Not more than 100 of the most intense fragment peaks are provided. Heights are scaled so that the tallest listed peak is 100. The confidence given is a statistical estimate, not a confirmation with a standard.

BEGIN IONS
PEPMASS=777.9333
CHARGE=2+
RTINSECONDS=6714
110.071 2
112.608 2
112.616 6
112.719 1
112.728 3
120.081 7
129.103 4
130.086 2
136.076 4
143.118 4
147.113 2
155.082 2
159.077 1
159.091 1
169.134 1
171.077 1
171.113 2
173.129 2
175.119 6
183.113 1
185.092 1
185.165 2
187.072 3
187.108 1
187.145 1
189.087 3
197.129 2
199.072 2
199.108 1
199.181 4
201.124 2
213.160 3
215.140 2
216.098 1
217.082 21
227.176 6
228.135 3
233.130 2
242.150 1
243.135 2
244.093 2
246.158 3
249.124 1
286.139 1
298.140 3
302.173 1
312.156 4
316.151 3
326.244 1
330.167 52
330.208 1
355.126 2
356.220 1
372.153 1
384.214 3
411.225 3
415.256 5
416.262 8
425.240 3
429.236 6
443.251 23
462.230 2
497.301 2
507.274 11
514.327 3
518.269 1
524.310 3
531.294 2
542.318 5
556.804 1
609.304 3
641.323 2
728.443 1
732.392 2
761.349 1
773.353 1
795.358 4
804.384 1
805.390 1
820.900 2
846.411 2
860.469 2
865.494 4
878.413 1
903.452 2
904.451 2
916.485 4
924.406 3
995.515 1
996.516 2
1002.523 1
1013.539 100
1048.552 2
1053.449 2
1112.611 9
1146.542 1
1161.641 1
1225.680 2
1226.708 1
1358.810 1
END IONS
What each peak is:
175.119,y1 +R
246.158,y2 +A
416.262,y4 +LG
531.294,y5 +D
916.485,y9
1013.539,y10 +P
507.274,y10²⁺
1112.611,y11 +V
556.804,y11²⁺
217.082,b2 +SE
330.167,b3 +L
443.251,b4 +L
542.318,b5 +V
996.516,y10-NH3
199.072,b2-H2O
312.156,b3-H2O
425.240,b4-H2O
524.310,b5-H2O
189.087,a2
302.173,a3
415.256,a4
514.327,a5
143.118,LG-CO internal
155.082,PG internal
169.134,VP-CO internal
171.113,LG internal
185.165,LV-CO internal
197.129,VP internal
199.181,LL-CO internal
213.160,LV internal
215.140,EL-CO internal
216.098,SQ internal
227.176,LL internal
242.150,QL internal
243.135,EL internal
286.139,DLG internal
326.244,LLV internal
356.220,ELL internal
Possible identities: {"SELLVPGSQLDLGAR": "99%"}
Modified residues: none; Intensity explained: 70%; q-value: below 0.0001; Protein: Processing of 1, ribonuclease P/MRP family, (S. cerevisiae) (Pop1, Q8K205); Neutral mass: 1553.852 Da; Stretches of unproven order: S1-E2, G7-L10, L12-G13

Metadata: The sample is from Mus musculus. The peptides come from proteins digested with trypsin. Peptides were fragmented with HCD and the spectra were recorded on Q Exactive Plus.